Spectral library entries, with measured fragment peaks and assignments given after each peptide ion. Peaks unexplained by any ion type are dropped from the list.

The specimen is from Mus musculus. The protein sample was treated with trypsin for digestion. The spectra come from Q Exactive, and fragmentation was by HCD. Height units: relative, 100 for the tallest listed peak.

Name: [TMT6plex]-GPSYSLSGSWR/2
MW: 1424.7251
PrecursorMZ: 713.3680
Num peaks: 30
112.087 8 Imm-R-NH3
136.075 16 Imm-Y
158.092 14 y1-NH3
159.091 35 Imm-W
175.119 41 y1
230.170 100 tag ion
259.196 11 a1
287.191 23 b1
344.171 13 y2-NH3
361.198 5 y2
471.275 7 b3
548.270 7 internal PSYSL
592.283 6 y5
606.343 8 a4
634.338 12 b4
693.376 4 a5
703.359 6 b5-H2O
704.363 10 parent-H2O 2+
721.370 22 b5
792.398 7 y7
806.459 5 a6
834.455 11 b6
921.485 9 b7
955.459 5 y8
978.509 12 b8
1037.542 10 a9
1042.496 5 y9
1047.531 6 b9-H2O
1065.540 15 b9
1139.545 16 y10
Confidence: 99%

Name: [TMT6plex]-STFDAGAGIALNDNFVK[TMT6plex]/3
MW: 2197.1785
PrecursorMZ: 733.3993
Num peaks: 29
120.081 24 Imm-F
143.118 10 internal GI-CO
157.133 9 internal IA-CO
171.112 6 internal GI
185.128 7 internal IA
228.134 4 internal LN
230.077 10 internal ND
230.170 74 tag ion
242.150 6 internal AGI
344.119 5 internal NDN
376.275 87 y1
418.249 5 b2
475.343 48 y2
565.318 5 b3
622.411 20 y3
680.344 35 b4
736.455 16 y4
751.382 13 b5
808.403 40 b6
851.476 8 y5
879.439 24 b7
936.461 100 b8
948.497 7 y6-NH3
965.524 14 y6
1021.553 5 a9
1049.545 15 b9
1078.608 5 y7
1120.582 13 b10
1149.647 5 y8
Confidence: 99%

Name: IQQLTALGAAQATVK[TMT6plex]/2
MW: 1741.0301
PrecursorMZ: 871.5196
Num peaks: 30
101.071 27 Imm-Q
173.092 6 internal TA
200.103 10 internal AQ
214.155 14 a2
225.123 15 b2-NH3
230.170 55 tag ion
242.149 80 b2
257.124 29 internal QQ
268.165 17 internal LTA-H2O
286.175 10 internal LTA
313.187 6 internal ALGA
325.186 23 internal QLT-H2O
343.197 9 internal QLT
352.197 6 b3-H2O
353.181 12 b3-NH3
370.208 40 b3
376.275 100 y1
414.233 9 internal QLTA
475.343 31 y2
566.325 10 b5-H2O
576.391 34 y3
647.428 28 y4
758.463 6 y5-NH3
775.486 16 y5
846.522 23 y6
917.560 9 y7
974.581 43 y8
1087.666 14 y9
1158.702 8 y10
1259.749 7 y11
Confidence: 99%